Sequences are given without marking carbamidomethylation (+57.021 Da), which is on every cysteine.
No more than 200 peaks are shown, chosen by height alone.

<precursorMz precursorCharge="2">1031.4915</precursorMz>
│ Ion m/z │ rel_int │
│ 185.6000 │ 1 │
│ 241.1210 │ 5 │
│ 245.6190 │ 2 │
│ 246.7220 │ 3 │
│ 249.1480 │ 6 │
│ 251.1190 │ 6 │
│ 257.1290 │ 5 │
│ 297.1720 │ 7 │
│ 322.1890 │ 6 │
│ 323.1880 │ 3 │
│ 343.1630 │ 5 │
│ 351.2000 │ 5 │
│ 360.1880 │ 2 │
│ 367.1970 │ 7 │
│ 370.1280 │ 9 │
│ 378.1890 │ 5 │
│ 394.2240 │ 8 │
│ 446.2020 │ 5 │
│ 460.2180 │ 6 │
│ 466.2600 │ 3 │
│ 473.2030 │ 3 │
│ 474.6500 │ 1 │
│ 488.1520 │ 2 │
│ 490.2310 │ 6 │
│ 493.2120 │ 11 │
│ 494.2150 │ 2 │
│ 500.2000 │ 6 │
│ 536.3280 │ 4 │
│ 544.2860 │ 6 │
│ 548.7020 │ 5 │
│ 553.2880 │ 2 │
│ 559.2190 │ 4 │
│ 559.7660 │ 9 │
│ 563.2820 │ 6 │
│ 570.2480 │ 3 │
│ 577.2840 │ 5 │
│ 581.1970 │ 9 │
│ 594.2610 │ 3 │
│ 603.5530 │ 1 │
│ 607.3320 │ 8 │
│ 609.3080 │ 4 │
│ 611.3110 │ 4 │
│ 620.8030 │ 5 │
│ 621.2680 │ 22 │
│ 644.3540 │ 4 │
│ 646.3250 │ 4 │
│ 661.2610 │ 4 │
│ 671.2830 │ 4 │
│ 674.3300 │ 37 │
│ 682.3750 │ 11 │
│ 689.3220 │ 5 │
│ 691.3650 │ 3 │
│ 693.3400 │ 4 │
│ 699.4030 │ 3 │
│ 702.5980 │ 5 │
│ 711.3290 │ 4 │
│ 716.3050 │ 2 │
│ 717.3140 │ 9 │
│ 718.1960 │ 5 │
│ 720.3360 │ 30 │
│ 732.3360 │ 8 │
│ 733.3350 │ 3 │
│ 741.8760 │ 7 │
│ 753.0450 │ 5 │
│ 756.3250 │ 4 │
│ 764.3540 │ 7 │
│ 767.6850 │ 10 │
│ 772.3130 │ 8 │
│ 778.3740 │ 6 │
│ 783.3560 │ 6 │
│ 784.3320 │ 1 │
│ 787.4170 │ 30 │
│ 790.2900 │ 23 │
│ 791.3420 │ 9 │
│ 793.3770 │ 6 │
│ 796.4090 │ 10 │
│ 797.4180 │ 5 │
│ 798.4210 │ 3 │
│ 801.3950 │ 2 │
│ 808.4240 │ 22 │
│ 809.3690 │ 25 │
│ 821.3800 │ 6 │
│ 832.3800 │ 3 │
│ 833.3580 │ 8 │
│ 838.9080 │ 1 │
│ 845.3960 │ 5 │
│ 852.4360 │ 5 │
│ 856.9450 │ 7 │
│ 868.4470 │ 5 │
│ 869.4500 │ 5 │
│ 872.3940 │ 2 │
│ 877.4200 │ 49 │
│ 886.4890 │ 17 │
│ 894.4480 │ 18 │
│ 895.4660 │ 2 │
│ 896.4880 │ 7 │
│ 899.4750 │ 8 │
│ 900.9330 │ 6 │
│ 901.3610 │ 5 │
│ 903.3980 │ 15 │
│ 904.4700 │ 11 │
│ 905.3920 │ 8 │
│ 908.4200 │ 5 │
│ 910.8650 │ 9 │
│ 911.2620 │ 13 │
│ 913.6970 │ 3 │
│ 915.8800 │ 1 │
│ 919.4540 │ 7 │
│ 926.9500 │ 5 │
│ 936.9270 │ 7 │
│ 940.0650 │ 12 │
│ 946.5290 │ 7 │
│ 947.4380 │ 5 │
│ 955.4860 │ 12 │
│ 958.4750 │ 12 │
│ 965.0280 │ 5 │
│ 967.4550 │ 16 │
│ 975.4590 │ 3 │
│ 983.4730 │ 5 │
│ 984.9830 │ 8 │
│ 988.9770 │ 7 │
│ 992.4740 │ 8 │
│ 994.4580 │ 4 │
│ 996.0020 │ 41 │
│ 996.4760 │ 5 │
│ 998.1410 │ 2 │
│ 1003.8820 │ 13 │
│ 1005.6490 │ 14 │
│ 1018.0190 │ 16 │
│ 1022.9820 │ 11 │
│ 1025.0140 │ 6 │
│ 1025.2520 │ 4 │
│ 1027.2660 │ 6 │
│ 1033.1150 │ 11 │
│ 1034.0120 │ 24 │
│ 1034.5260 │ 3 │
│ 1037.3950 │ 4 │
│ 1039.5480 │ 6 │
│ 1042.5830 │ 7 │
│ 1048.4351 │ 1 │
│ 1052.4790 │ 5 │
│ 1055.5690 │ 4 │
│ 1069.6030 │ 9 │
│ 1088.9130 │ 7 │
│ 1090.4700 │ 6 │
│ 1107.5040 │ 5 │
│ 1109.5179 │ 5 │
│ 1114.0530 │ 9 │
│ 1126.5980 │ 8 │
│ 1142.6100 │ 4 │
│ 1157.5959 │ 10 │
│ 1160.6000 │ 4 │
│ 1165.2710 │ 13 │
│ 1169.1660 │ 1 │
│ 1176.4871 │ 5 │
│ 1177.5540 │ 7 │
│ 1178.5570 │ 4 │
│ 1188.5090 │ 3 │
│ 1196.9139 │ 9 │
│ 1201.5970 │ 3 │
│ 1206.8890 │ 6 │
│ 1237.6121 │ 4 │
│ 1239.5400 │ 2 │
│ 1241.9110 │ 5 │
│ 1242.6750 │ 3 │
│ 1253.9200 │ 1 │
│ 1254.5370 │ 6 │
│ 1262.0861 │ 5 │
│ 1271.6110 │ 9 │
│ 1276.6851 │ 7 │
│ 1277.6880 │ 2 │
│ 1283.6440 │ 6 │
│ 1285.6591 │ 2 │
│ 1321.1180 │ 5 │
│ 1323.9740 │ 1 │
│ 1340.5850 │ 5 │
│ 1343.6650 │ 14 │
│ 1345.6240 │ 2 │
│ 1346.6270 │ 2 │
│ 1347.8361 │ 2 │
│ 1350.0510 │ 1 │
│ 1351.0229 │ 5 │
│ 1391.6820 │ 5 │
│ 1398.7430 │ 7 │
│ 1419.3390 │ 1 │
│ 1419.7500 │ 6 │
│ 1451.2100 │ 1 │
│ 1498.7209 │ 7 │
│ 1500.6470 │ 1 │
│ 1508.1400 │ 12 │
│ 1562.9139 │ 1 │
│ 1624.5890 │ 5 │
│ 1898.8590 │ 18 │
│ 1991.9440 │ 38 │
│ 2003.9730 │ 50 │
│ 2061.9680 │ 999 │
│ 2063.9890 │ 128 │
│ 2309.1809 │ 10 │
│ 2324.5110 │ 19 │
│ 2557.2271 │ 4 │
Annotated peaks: y3 367.1970, y4 466.2600, y5 553.2880, y8 808.4240, y9 955.4860, b4 460.2180, b6 717.3140, b7 903.3980, b9 1107.5040, b10 1254.5370, y14-NH3++ 793.3770, y16-NH3++ 900.9330, b9-NH3 1090.4700, b17-NH3 1898.8590, a6 689.3220, prec-NH3++ 1022.9820, prec 2061.9680
Possible identities:
- FPTNEQWGFFPSASVGYK	60%
Measured neutral mass: 2060.968 Da

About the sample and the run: This one is from Flavobacterium johnsoniae. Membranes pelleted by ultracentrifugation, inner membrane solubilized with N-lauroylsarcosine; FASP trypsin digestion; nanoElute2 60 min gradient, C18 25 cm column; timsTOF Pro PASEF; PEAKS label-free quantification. Digest: trypsin. Measured on timsTOF Pro.